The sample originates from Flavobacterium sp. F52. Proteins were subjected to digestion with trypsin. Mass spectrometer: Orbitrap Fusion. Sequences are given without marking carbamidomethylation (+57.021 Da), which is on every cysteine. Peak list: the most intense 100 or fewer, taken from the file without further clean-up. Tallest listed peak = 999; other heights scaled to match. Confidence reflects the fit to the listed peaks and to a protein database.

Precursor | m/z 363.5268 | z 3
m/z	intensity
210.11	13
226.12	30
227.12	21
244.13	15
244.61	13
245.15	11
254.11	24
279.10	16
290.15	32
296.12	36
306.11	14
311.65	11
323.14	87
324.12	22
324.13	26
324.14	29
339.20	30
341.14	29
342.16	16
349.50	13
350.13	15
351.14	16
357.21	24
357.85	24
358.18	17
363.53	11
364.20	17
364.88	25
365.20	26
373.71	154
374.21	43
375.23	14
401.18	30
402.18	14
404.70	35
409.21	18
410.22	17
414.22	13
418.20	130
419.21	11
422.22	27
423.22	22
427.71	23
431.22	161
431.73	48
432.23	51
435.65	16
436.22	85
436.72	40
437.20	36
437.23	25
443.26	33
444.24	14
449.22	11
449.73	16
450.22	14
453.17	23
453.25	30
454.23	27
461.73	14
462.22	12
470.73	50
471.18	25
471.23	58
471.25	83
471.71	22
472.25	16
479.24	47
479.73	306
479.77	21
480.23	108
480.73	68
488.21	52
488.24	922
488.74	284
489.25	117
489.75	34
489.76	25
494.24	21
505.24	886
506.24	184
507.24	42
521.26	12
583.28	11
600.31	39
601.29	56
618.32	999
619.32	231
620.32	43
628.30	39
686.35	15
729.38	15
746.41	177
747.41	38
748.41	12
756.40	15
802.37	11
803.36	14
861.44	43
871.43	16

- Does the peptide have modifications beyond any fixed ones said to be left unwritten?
  No.

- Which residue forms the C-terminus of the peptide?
  The residue is arginine (R).

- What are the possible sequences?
  INDKLSQDR
Confidence: 0.99

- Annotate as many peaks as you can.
  - 618.32: y5
- 488.24: y8 2+
- 505.24: y4
- 479.73: y8-NH3 2+
- 488.74: y8 2+ iso1
- 619.32: y5 iso1
- 506.24: y4 iso1
- 746.41: y6
- 431.22: y7 2+
- 373.71: y6 2+
- 418.20: y3
- 489.25: y8 2+ iso2
- 480.23: y8-NH3 2+ iso1
- 471.25: b4
- 480.73: y8-NH3 2+ iso2
- 601.29: y5-NH3
- 488.21: y4-NH3
- 432.23: y7 2+ iso2
- 431.73: y7 2+ iso1
- 479.24: y8-H2O 2+
- 620.32: y5 iso2
- 374.21: y6 2+ iso1
- 861.44: y7
- 507.24: y4 iso2
- 600.31: y5-H2O
- 747.41: y6 iso1
- 489.75: y8 2+ iso3
- 443.26: a4
- 290.15: y2
- 401.18: y3-NH3
- 453.25: b4-H2O
- 422.22: y7-H2O 2+
- 454.23: b4-NH3
- 365.20: y6-NH3 2+
- 357.21: DKL internal
- 357.85: prec-NH3 3+
- 358.18: prec-NH3 3+ iso1
- 472.25: b4 iso1
- 244.13: DK internal
- 729.38: y6-NH3
- 402.18: y3-NH3 iso1
- 244.61: y4-NH3 2+
- 748.41: y6 iso2
- 363.53: prec 3+
- 419.21: y3 iso1
- 449.22: b8-NH3 2+

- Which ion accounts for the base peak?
  m/z 618.32 is labelled y5, which refers to the last 5 residues (LSQDR), charge 1+.

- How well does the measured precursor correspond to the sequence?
  The m/z calculates to 363.5280, so the error is -3.3 ppm.